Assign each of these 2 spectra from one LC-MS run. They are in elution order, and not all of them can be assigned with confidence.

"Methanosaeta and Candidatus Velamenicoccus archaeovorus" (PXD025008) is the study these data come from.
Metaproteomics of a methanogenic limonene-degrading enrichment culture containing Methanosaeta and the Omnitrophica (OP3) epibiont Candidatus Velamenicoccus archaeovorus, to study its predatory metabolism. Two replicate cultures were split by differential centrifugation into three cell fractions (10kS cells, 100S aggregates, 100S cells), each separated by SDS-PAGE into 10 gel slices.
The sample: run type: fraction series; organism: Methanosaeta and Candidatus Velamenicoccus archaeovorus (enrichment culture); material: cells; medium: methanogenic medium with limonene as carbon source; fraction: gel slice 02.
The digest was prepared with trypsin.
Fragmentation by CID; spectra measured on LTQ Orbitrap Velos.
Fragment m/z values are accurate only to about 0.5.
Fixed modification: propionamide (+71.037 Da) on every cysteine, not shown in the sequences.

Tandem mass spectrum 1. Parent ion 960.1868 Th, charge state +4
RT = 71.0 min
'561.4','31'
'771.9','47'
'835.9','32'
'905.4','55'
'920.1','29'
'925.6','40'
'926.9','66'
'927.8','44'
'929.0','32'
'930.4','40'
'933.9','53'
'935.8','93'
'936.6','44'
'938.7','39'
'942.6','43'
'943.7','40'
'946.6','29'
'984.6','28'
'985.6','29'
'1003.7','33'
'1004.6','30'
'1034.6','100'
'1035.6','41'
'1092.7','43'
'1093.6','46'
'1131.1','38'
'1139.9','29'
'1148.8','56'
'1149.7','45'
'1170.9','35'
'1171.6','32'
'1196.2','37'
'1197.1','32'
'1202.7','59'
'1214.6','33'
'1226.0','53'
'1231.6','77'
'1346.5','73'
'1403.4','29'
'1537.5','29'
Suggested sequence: DVSENTEYDKMTIQTVTADSITMDIEDNDITLSK via the M+2 peak
Chance of being right: 20%
Not ruled out: DVSEN[+0.9840]TEYDKMTIQTVTADSITMDIEDNDITLSK via the M+1 peak (prob. 15%); DVSENTEYDKMTIQTVTADSITMDIEDN[+0.9840]DITLSK via the M+1 peak (prob. 15%); DVSENTEYDKMTIQ[+0.9840]TVTADSITMDIEDNDITLSK via the M+1 peak (prob. 5%)
Deamidation and a 13C precursor both add about 1 Da.
Precursor neutral mass: 3836.718 Da (M+2 peak)
What each peak is for the first candidate:
561.4 y5
905.4 y8
1034.6 y9
1035.6 y9 M+1

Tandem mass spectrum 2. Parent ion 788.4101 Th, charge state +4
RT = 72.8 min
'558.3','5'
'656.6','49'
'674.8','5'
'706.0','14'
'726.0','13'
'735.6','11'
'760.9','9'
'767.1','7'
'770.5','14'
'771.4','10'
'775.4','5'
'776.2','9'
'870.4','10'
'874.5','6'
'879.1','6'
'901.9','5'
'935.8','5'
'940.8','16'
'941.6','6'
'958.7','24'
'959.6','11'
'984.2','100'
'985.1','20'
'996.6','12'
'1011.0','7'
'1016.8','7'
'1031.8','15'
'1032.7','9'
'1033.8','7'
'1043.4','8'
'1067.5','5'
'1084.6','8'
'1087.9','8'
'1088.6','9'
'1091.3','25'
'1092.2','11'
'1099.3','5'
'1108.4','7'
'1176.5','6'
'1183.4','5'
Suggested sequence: TVEEVLQAVDVPICIGGSGN[+0.9840]PDKDPVVLSK
Chance of being right: 60%
Not ruled out: none
Precursor neutral mass: 3149.611 Da
What each peak is:
558.3 b5
656.6 y19³⁺
870.4 b8
984.2 y28³⁺ or y19²⁺
1084.6 b10
1176.5 y23²⁺